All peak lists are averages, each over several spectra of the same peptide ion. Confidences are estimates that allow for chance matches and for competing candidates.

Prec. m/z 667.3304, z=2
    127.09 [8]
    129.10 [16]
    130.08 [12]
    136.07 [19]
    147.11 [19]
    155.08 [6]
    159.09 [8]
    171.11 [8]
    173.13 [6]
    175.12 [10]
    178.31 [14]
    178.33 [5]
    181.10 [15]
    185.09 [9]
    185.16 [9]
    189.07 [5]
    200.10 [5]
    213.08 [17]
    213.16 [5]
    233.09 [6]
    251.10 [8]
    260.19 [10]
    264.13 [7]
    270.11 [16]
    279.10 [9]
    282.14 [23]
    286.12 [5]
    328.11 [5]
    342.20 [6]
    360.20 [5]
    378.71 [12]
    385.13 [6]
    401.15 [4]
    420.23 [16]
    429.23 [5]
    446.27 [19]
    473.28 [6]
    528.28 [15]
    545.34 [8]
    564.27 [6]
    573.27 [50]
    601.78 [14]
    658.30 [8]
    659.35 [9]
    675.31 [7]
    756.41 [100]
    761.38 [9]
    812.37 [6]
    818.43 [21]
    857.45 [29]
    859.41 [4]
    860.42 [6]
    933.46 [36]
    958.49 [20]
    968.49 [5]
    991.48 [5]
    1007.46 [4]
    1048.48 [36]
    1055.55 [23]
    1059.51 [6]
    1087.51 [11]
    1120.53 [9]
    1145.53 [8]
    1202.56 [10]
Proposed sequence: YDPTTPWINAR [99%]
Mods: none
Chemical formula: C61H88N16O18
Intensity explained: 35%
Protein: Putative hydrolase YuaR (yuaR, P34211)
Protein positions: 432-442
Protein's organism: Escherichia coli
Residues the ladder does not order: Y1-D2, N9-A10
Peak identities: 756.41 is y6 | 857.45 is y7 | 1055.55 is y9 | 958.49 is y8 | 136.07 is imm(Y) | 420.23 is y7-H2O++ | 528.28 is y9++ | 378.71 is y6++ | 175.12 is y1 | 659.35 is y5 | 279.10 is b2 | 251.10 is a2 | 159.09 is imm(W) | 473.28 is y4 | 429.23 is y7++ | 360.20 is y3

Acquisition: Taxonomy: Escherichia coli. Tandem mass spectra were obtained by HCD.